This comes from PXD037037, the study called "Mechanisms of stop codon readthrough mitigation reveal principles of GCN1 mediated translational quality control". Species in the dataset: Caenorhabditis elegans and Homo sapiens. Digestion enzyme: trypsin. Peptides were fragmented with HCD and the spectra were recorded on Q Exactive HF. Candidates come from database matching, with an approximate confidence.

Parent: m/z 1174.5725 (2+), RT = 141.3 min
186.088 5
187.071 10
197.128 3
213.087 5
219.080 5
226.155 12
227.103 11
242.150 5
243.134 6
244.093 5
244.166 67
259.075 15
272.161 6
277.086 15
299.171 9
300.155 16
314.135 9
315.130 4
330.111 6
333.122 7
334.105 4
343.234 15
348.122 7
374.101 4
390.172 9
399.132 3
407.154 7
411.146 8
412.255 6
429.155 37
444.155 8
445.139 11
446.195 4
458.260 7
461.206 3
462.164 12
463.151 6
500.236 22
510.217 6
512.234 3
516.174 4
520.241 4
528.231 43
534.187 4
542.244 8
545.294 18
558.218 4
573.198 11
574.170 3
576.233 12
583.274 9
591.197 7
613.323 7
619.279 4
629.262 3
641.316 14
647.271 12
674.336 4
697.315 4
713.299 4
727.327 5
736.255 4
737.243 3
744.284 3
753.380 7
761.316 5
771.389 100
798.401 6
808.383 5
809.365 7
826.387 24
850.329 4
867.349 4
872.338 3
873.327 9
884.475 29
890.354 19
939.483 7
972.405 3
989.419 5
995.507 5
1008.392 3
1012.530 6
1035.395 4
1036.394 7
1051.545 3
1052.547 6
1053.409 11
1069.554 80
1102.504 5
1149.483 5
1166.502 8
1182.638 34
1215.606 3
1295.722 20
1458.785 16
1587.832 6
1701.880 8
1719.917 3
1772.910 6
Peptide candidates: {"DAIEM(+15.99)ANEYLIGQLPESDVPK": "near certain, 99%"}
Modified residues: oxidation on M5
Elemental formula: C102H162N24O37S
Precursor mass error: +2.2 ppm
Intensity explained: 74%
Bond coverage: 17 of 20
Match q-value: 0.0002
Protein: Cytochrome b5 heme-binding domain-containing protein (cytb-5.2, O01816)
Protein's organism: Caenorhabditis elegans
Measured neutral mass: 2347.130 Da
Order not shown by the fragments: D1-A2, E4-M5, P20-K21
Assigned peaks:
186.088  internal AN
187.071  b2
197.128  internal VP
219.080  internal M(+15.99)A
226.155  y2-H2O
227.103  internal PE
242.150  internal QL
243.134  internal IE
244.093  internal NE
244.166  y2
259.075  internal EM(+15.99)-H2O
272.161  a3
277.086  internal EM(+15.99)
299.171  internal IGQ
300.155  b3
314.135  internal PES
315.130  internal ANE
330.111  internal EM(+15.99)A-H2O
333.122  internal M(+15.99)AN
343.234  y3
348.122  internal EM(+15.99)A
390.172  internal IEM(+15.99)
407.154  internal NEY
412.255  internal LIGQ
458.260  y4
461.206  internal AIEM(+15.99)
462.164  internal EM(+15.99)AN
512.234  b5-CH4SO
520.241  internal NEYL
528.231  internal PESDV
545.294  y5
558.218  b5-H2O
576.233  b5
583.274  b6-CH4SO
619.279  a6
629.262  b6-H2O
647.271  b6
674.336  y6
697.315  b7-CH4SO
744.284  b7-NH3
753.380  y7-H2O
761.316  b7
771.389  y7
872.338  b8-H2O
873.327  b8-NH3
884.475  y8
890.354  b8
989.419  b9-CH4SO
995.507  y9-NH3
1012.530  y9
1036.394  b9-NH3
1051.545  y10-H2O
1069.554  y10
1102.504  b10-CH4SO
1149.483  b10-NH3
1166.502  b10
1182.638  y11
1295.722  y12
1458.785  y13
1587.832  y14
1701.880  y15
1772.910  y16